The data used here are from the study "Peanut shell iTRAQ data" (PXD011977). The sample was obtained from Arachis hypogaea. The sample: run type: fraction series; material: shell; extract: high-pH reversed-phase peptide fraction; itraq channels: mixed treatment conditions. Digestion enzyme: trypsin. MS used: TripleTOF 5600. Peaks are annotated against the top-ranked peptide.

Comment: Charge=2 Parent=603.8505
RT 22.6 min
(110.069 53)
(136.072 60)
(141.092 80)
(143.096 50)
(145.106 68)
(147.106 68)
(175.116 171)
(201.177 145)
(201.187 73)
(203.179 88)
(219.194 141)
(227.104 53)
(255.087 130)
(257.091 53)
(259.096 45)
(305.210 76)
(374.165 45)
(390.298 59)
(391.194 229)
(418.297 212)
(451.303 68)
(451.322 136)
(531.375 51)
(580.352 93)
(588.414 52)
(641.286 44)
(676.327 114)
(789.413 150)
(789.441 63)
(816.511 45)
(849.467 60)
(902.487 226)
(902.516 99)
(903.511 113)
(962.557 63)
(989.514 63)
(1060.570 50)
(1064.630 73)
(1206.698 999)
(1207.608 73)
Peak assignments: y1 +R = 175.116, y3 +SE = 391.194, y6 +GLD = 676.327, y7 +L = 789.413, b1 +(+304.21)-L = 418.297, b2 +L = 531.375, b5 +GLD = 816.511, y3-NH3 = 374.165, a1 = 390.298, parent = 1206.698
Peptide matches:
* (+304.21)-LLGLDSER: probable, 95%
Theoretical neutral mass: 1205.6923 Da
Precursor mass error: -4.8 ppm
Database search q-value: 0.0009
Protein: Glutathione synthetase (Ahy_B06g081108, A0A444YK58)
Protein's organism: Arachis hypogaea
Observed mass: 1205.686 Da